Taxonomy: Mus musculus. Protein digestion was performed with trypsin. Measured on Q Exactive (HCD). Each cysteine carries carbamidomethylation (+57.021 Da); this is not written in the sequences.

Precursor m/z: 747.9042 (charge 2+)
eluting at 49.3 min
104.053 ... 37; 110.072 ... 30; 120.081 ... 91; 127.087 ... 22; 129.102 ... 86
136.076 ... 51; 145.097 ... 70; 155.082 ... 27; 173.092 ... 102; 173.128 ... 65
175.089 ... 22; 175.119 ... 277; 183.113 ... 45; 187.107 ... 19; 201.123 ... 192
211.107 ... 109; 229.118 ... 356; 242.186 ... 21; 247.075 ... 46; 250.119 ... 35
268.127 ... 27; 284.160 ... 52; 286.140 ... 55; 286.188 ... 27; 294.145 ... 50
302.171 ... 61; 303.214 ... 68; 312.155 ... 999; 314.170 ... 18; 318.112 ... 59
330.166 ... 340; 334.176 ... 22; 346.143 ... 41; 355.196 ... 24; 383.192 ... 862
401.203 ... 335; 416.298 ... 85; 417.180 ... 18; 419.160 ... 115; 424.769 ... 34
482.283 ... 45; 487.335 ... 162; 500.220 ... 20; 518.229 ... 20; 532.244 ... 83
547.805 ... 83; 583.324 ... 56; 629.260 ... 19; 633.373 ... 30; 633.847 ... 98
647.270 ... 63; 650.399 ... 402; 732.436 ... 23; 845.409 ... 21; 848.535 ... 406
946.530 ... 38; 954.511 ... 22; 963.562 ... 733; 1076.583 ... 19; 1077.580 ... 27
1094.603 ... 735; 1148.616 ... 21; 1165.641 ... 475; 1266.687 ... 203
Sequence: (+27.99)-TVTAMDVVYALKR (prob. 90%)
Elemental formula: C66H111N17O20S; Calculated mass: 1493.7912 Da; Precursor mass error: +1.8 ppm; Cleavages seen: 10 of 12; Measured neutral mass: 1493.794 Da; Order not shown by the fragments: T1-V2
Peak labels: {"175.12": "y1", "303.21": "y2", "416.30": "y3", "487.34": "y4", "650.40": "y5", "848.54": "y7", "424.77": "y7++", "963.56": "y8", "482.28": "y8++", "1094.60": "y9", "547.81": "y9++", "1165.64": "y10", "583.32": "y10++", "1266.69": "y11", "633.85": "y11++", "229.12": "b2", "330.17": "b3", "401.20": "b4", "532.24": "b5", "647.27": "b6", "845.41": "b8", "286.19": "y2-NH3", "633.37": "y5-NH3", "732.44": "y6-NH3", "946.53": "y8-NH3", "1076.58": "y9-H2O", "1077.58": "y9-NH3", "1148.62": "y10-NH3", "211.11": "b2-H2O", "312.16": "b3-H2O", "383.19": "b4-H2O", "629.26": "b6-H2O", "201.12": "a2", "302.17": "a3", "145.10": "internal TA-CO", "155.08": "internal TA-H2O", "173.09": "internal TA", "242.19": "internal LK", "247.08": "internal MD", "314.17": "internal DVV", "318.11": "internal AMD", "334.18": "internal VYA", "346.14": "internal MDV", "417.18": "internal AMDV", "419.16": "internal TAMD", "104.05": "imm. M", "136.08": "imm. Y"}